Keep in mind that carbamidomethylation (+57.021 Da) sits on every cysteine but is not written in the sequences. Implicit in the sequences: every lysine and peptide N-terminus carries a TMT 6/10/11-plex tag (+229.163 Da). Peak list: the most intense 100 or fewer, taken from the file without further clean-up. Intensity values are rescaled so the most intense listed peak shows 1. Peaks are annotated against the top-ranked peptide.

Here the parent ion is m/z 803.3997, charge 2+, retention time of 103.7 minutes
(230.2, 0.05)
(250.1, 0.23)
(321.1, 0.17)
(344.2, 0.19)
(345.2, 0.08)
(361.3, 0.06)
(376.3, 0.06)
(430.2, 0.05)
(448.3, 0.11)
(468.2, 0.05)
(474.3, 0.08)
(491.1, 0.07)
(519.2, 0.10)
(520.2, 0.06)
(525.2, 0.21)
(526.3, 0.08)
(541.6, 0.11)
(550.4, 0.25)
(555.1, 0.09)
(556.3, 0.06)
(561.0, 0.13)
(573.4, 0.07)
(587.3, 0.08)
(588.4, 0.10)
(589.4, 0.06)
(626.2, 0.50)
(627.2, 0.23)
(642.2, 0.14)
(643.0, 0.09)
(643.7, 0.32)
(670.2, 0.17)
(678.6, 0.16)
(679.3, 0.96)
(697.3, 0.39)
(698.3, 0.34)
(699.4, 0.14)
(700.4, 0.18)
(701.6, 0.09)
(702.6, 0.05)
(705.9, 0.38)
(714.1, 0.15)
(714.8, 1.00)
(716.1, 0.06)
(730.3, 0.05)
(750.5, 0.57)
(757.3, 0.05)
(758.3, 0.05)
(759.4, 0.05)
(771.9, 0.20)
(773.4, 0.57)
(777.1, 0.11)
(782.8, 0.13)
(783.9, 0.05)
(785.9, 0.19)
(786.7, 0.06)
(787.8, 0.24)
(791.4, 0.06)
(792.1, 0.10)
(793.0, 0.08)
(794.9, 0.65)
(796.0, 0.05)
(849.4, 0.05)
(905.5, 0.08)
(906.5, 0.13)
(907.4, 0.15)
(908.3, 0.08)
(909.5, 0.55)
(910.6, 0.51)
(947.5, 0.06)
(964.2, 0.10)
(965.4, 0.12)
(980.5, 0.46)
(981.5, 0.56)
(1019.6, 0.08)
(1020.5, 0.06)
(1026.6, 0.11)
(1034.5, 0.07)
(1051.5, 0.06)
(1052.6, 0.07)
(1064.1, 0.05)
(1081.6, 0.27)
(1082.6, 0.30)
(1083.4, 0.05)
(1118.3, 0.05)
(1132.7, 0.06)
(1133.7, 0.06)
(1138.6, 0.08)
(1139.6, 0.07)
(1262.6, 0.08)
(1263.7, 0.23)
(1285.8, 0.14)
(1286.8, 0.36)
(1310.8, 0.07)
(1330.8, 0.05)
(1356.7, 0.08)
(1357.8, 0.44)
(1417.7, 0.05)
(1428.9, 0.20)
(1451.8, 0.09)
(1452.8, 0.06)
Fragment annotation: 250.1 = y2 | 321.1 = y3 | 468.2 = y4 | 525.2 = y5 | 626.2 = y6 | 697.3 = y7 | 907.4 = y9 | 1051.5 = y11 | 1262.6 = y13 | 344.2 = b1 | 642.2 = b4 | 699.4 = b5 | 909.5 = b7 | 980.5 = b8 | 1081.6 = b9 | 1138.6 = b10 | 1285.8 = b11 | 1356.7 = b12 | 526.3 = y5 M+1 | 627.2 = y6 M+1 | 908.3 = y9 M+1 | 1139.6 = b10 M+1
Best hit: NPNSGPIATGFAAC - near certain
Precursor mass error: +1.8 ppm
Explained intensity: 25%
Bond coverage: 10 of 13
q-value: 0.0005
From protein: MIP plasma membrane transporter (PAPYR_6972, A0ABQ8UE09)
Protein positions: 70-83
Stretches of unproven order: P2-N3, P6-I7, A13-C14

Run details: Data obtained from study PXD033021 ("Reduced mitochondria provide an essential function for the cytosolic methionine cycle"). The sample analysed here came from Paratrimastix pyriformis. Sample details: material: cells; tmt channels: differential centrifugation subcellular fractions (LOPIT). Enzymatic digestion was performed using trypsin. The peptide ions were fragmented by CID; the mass spectrometer was Orbitrap Fusion. The fragment scans are low resolution (about ±0.5 m/z).